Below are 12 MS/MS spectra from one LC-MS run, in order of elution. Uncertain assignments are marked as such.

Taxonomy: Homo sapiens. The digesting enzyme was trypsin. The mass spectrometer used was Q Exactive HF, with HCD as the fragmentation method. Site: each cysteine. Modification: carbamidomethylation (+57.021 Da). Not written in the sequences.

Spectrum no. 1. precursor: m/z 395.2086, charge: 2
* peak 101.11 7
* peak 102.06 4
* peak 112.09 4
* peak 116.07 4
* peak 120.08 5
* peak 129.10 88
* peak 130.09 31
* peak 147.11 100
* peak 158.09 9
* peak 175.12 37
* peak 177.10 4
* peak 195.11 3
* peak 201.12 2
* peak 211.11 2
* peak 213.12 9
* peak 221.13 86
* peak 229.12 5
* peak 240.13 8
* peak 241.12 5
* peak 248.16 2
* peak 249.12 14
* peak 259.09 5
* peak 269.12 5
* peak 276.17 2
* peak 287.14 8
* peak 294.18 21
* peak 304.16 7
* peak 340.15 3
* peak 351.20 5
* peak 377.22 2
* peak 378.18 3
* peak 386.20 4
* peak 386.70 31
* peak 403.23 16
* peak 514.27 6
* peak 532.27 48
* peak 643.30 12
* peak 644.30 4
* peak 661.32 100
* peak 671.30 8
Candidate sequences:
  KEGEQAK, possible
Annotation:
* peak 101.11 7 a1
* peak 102.06 4 E immonium
* peak 112.09 4 unassigned
* peak 116.07 4 unassigned
* peak 120.08 5 unassigned
* peak 129.10 88 y1-H2O
* peak 130.09 31 y1-NH3
* peak 147.11 100 y1
* peak 158.09 9 unassigned
* peak 175.12 37 unassigned
* peak 177.10 4 unassigned
* peak 195.11 3 unassigned
* peak 201.12 2 y2-NH3
* peak 211.11 2 unassigned
* peak 213.12 9 unassigned
* peak 221.13 86 unassigned
* peak 229.12 5 unassigned
* peak 240.13 8 b2-H2O
* peak 241.12 5 b2-NH3
* peak 248.16 2 unassigned
* peak 249.12 14 unassigned
* peak 259.09 5 unassigned
* peak 269.12 5 unassigned
* peak 276.17 2 unassigned
* peak 287.14 8 unassigned
* peak 294.18 21 unassigned
* peak 304.16 7 unassigned
* peak 340.15 3 unassigned
* peak 351.20 5 unassigned
* peak 377.22 2 unassigned
* peak 378.18 3 unassigned
* peak 386.20 4 p-H2O++
* peak 386.70 31 p-NH3++
* peak 403.23 16 unassigned
* peak 514.27 6 y5-H2O
* peak 532.27 48 y5
* peak 643.30 12 b6
* peak 644.30 4 y6-NH3
* peak 661.32 100 y6
* peak 671.30 8 unassigned

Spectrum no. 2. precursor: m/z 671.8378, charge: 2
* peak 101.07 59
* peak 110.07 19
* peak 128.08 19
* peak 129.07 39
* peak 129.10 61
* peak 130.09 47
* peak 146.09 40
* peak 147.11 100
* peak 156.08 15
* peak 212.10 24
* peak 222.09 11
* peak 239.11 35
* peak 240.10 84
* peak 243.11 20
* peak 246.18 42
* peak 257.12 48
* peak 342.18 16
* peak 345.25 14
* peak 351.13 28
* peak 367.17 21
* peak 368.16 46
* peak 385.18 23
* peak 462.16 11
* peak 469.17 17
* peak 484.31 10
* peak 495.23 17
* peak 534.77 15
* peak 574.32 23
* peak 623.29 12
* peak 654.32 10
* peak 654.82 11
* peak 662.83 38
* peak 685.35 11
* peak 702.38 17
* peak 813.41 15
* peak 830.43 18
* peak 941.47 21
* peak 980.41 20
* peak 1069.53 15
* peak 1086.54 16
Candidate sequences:
  QQQQQQNDVVK, confident
Protein match: Ras-related protein Rab-35 (RAB35, Q15286)
Annotation:
* peak 101.07 59 a1
* peak 110.07 19 unassigned
* peak 128.08 19 unassigned
* peak 129.07 39 unassigned
* peak 129.10 61 y1-H2O
* peak 130.09 47 y1-NH3
* peak 146.09 40 unassigned
* peak 147.11 100 y1
* peak 156.08 15 unassigned
* peak 212.10 24 unassigned
* peak 222.09 11 unassigned
* peak 239.11 35 b2-H2O
* peak 240.10 84 b2-NH3
* peak 243.11 20 int(QN)
* peak 246.18 42 y2
* peak 257.12 48 b2
* peak 342.18 16 unassigned
* peak 345.25 14 y3
* peak 351.13 28 unassigned
* peak 367.17 21 b3-H2O
* peak 368.16 46 b3-NH3
* peak 385.18 23 b3
* peak 462.16 11 unassigned
* peak 469.17 17 unassigned
* peak 484.31 10 unassigned
* peak 495.23 17 b4-H2O
* peak 534.77 15 y9-H2O++
* peak 574.32 23 y5
* peak 623.29 12 b5-H2O
* peak 654.32 10 unassigned
* peak 654.82 11 unassigned
* peak 662.83 38 p-H2O++
* peak 685.35 11 y6-NH3
* peak 702.38 17 y6
* peak 813.41 15 y7-NH3
* peak 830.43 18 y7
* peak 941.47 21 y8-NH3
* peak 980.41 20 b8-H2O
* peak 1069.53 15 y9-NH3
* peak 1086.54 16 y9

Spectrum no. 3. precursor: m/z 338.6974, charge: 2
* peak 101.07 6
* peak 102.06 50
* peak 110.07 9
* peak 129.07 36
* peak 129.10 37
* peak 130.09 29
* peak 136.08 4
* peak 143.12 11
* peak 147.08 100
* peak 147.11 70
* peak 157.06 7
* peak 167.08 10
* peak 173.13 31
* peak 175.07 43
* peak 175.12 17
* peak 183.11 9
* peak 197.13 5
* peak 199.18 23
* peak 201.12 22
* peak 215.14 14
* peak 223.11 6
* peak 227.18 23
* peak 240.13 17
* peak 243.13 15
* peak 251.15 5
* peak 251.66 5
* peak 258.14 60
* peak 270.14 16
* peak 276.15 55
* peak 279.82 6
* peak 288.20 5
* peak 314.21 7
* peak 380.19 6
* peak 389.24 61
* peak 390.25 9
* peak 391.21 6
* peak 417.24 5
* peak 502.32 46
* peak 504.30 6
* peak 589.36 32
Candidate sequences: none found

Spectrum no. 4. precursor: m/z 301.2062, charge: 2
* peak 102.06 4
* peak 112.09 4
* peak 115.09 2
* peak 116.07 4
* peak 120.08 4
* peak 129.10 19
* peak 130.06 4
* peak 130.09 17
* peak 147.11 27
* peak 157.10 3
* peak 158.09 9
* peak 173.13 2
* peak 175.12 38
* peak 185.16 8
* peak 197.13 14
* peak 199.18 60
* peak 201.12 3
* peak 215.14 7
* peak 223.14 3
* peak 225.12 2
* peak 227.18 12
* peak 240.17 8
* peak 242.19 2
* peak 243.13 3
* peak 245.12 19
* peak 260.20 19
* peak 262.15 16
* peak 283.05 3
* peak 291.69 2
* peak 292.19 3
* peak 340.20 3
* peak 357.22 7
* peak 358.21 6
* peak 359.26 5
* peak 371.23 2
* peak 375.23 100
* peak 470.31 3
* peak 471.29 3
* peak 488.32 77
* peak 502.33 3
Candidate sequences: no peptide assigned

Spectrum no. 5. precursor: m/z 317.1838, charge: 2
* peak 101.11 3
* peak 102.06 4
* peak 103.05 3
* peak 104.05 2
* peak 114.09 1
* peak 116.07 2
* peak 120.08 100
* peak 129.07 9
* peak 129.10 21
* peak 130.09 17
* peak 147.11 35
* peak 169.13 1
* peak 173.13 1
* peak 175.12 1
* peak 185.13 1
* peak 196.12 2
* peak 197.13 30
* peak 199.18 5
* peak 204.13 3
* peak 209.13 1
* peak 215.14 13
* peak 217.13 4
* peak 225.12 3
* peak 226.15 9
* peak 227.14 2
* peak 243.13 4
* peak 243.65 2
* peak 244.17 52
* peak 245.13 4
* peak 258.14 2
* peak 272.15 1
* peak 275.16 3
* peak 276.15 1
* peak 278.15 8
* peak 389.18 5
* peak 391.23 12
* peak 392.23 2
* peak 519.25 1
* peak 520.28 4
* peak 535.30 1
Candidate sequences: not identified

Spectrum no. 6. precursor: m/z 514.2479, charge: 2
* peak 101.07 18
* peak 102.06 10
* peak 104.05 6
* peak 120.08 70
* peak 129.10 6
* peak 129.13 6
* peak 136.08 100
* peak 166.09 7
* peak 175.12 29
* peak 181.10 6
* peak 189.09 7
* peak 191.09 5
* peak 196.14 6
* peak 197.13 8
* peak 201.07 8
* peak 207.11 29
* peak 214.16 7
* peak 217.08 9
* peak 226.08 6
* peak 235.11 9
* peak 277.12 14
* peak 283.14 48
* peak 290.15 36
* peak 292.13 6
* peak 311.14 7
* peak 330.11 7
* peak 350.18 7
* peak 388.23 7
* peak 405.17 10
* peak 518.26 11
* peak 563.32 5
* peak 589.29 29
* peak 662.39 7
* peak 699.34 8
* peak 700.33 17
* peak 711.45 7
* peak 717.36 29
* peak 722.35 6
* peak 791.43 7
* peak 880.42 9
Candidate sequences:
  FYQALDDR, confident
Protein match: 1-acyl-sn-glycerol-3-phosphate acyltransferase epsilon (AGPAT5, Q9NUQ2)
Annotation:
* peak 101.07 18 Q immonium
* peak 102.06 10 unassigned
* peak 104.05 6 unassigned
* peak 120.08 70 F immonium
* peak 129.10 6 unassigned
* peak 129.13 6 unassigned
* peak 136.08 100 Y immonium
* peak 166.09 7 unassigned
* peak 175.12 29 y1
* peak 181.10 6 unassigned
* peak 189.09 7 unassigned
* peak 191.09 5 unassigned
* peak 196.14 6 unassigned
* peak 197.13 8 unassigned
* peak 201.07 8 unassigned
* peak 207.11 29 unassigned
* peak 214.16 7 unassigned
* peak 217.08 9 unassigned
* peak 226.08 6 unassigned
* peak 235.11 9 unassigned
* peak 277.12 14 unassigned
* peak 283.14 48 a2
* peak 290.15 36 y2
* peak 292.13 6 int(YQ)
* peak 311.14 7 b2
* peak 330.11 7 unassigned
* peak 350.18 7 y6-H2O++
* peak 388.23 7 unassigned
* peak 405.17 10 y3
* peak 518.26 11 y4
* peak 563.32 5 unassigned
* peak 589.29 29 y5
* peak 662.39 7 unassigned
* peak 699.34 8 y6-H2O
* peak 700.33 17 y6-NH3
* peak 711.45 7 unassigned
* peak 717.36 29 y6
* peak 722.35 6 unassigned
* peak 791.43 7 unassigned
* peak 880.42 9 y7

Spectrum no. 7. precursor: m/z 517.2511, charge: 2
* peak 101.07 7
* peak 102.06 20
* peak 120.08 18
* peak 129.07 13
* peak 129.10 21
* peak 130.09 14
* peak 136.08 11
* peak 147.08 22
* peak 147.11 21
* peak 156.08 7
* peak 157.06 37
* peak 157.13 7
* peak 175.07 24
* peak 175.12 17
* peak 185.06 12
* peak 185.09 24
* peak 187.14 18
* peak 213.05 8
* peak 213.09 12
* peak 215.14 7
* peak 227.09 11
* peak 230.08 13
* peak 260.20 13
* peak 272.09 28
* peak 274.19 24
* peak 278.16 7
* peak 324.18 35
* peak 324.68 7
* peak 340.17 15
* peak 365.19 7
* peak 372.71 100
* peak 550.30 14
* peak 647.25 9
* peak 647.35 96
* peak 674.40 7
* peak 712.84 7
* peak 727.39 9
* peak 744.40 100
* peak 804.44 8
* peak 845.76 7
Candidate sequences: no peptide assigned

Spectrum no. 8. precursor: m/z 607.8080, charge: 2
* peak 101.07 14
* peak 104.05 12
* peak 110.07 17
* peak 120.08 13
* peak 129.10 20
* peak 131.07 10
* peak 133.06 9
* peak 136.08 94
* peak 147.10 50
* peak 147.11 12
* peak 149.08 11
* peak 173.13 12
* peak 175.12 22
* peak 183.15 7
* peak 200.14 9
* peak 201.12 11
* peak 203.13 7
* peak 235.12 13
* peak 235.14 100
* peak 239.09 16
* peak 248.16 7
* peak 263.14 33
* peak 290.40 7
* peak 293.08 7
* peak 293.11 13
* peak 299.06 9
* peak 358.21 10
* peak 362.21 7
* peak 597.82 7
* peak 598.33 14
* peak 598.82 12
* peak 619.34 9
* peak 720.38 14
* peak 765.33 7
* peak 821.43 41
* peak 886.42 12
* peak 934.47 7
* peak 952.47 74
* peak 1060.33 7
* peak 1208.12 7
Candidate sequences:
  YVMTTTTLER, probable
Protein match: Eukaryotic translation initiation factor 2 subunit 1 (EIF2S1, P05198)
Annotation:
* peak 101.07 14 unassigned
* peak 104.05 12 M immonium
* peak 110.07 17 unassigned
* peak 120.08 13 unassigned
* peak 129.10 20 unassigned
* peak 131.07 10 unassigned
* peak 133.06 9 unassigned
* peak 136.08 94 Y immonium
* peak 147.10 50 unassigned
* peak 147.11 12 unassigned
* peak 149.08 11 unassigned
* peak 173.13 12 unassigned
* peak 175.12 22 y1
* peak 183.15 7 unassigned
* peak 200.14 9 unassigned
* peak 201.12 11 unassigned
* peak 203.13 7 unassigned
* peak 235.12 13 unassigned
* peak 235.14 100 a2
* peak 239.09 16 unassigned
* peak 248.16 7 unassigned
* peak 263.14 33 b2
* peak 290.40 7 unassigned
* peak 293.08 7 unassigned
* peak 293.11 13 unassigned
* peak 299.06 9 unassigned
* peak 358.21 10 unassigned
* peak 362.21 7 unassigned
* peak 597.82 7 unassigned
* peak 598.33 14 unassigned
* peak 598.82 12 unassigned
* peak 619.34 9 y5
* peak 720.38 14 y6
* peak 765.33 7 unassigned
* peak 821.43 41 y7
* peak 886.42 12 unassigned
* peak 934.47 7 y8-H2O
* peak 952.47 74 y8
* peak 1060.33 7 unassigned
* peak 1208.12 7 unassigned

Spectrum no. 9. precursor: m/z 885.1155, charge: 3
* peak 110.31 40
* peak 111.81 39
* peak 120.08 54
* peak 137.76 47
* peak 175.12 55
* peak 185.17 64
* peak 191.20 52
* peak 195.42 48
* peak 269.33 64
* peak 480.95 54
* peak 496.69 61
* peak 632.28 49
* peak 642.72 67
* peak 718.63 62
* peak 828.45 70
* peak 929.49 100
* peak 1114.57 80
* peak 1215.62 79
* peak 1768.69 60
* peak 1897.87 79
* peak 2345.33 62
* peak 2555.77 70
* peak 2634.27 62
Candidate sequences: unidentified

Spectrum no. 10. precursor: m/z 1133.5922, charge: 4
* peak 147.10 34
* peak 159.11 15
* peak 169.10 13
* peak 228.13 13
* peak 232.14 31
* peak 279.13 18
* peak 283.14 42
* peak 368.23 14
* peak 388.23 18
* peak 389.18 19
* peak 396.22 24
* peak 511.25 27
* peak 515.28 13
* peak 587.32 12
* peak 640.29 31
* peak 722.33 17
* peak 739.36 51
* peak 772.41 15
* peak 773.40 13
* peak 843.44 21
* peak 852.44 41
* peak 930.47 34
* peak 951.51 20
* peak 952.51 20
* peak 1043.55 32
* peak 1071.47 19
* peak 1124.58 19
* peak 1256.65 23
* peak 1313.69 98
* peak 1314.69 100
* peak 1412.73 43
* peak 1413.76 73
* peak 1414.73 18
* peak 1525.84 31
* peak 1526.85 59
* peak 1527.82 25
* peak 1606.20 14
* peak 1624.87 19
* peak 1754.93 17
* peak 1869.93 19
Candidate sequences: unassigned

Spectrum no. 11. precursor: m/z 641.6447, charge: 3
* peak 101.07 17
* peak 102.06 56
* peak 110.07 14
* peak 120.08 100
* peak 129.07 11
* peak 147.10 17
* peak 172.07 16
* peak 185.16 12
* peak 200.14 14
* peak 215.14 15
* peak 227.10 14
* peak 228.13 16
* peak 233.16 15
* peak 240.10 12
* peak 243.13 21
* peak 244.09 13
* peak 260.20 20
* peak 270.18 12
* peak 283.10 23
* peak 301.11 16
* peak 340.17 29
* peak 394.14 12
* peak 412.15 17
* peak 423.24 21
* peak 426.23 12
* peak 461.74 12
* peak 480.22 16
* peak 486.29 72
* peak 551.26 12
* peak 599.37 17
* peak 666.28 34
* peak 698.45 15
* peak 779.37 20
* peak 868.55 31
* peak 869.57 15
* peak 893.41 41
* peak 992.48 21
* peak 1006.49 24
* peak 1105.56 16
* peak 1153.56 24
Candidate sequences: not identified

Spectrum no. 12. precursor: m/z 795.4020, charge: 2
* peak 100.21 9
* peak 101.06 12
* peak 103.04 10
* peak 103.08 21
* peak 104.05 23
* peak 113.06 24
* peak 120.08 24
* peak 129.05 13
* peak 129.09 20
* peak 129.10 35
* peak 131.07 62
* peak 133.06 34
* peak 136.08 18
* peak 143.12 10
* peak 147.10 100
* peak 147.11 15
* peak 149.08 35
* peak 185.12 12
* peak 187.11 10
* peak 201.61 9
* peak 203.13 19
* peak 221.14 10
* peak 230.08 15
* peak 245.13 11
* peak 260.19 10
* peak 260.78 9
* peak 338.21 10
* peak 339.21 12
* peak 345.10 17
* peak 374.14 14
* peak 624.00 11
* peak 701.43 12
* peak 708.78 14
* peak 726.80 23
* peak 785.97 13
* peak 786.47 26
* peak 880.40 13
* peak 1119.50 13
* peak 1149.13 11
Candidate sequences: none found